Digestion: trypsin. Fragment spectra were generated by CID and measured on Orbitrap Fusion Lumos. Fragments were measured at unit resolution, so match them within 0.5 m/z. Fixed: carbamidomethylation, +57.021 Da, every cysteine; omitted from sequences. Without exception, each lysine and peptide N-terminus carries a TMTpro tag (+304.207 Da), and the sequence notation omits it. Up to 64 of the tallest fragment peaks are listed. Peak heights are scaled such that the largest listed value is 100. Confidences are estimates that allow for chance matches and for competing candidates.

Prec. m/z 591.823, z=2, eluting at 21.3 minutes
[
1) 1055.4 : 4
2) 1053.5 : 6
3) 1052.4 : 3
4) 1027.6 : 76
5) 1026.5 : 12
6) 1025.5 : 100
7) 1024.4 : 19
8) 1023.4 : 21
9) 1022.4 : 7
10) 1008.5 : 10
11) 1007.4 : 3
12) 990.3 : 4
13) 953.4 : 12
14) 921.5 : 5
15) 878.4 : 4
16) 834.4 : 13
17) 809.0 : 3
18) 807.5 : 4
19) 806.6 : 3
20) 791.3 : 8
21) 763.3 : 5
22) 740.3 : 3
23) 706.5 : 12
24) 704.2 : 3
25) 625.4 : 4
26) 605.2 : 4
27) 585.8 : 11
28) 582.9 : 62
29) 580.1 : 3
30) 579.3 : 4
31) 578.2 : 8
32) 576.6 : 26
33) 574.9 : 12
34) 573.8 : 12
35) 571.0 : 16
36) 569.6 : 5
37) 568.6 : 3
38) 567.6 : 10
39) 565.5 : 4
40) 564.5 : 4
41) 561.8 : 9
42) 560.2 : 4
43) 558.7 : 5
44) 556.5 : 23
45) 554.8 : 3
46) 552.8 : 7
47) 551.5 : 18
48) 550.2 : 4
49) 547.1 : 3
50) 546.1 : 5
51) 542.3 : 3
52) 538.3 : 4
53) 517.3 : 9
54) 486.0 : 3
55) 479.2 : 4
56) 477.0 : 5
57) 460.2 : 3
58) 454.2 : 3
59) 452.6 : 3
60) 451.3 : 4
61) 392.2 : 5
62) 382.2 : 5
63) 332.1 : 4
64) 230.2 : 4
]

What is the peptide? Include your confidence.
SSVQGASSR
Assignment confidence: 99%

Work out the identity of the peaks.
605.2 y(6), 791.3 y(8) +SV, 392.2 b(1) +S, 479.2 b(2) +S, 578.2 b(3) +V, 706.5 b(4) +Q, 763.3 b(5) +G, 834.4 b(6) +A, 921.5 b(7) +S, 1008.5 b(8) +S, 332.1 y(3)-NH3, 460.2 y(5)-NH3, 560.2 b(3)-H2O, 451.3 a(2), 550.2 a(3), 582.9 precursor-H2O++

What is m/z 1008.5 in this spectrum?
The ion b(8) accounts for m/z 1008.5: the first 8 residues (SSVQGASS), charge 1+.

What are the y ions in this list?
y6 and y8.

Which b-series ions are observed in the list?
b1, b2, b3, b4, b5, b6, b7 and b8.